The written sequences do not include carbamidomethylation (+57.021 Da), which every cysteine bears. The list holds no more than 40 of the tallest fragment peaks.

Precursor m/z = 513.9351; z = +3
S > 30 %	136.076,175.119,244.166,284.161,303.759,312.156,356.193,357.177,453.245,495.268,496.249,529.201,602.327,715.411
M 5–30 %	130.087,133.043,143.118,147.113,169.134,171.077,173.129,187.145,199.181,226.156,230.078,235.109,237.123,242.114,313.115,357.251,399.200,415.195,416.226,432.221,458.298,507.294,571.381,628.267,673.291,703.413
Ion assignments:
| m/z | ion |
|---|---|
| 147.113 | y1 |
| 244.166 | y2 |
| 357.251 | y3 |
| 458.298 | y4 |
| 571.381 | y5 |
| 230.078 | b2 |
| 130.087 | y1-NH3 |
| 226.156 | y2-H2O |
| 313.115 | b3-H2O |
| 136.076 | immonium Y |
Peptide: DNTYSLSSTLTLPK (0.90)
Modifications: none
Precursor error: +0.4 ppm
Share of listed intensity explained: 25%
Bond coverage: 6 of 13
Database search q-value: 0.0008
Neutral mass: 1538.783 Da

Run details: The analysed material came from Equus caballus. Experimental condition: material: dental pulp of cheek tooth; extract: guanidine hydrochloride extract. Protease used: trypsin. What were the spectra measured on? Q Exactive HF.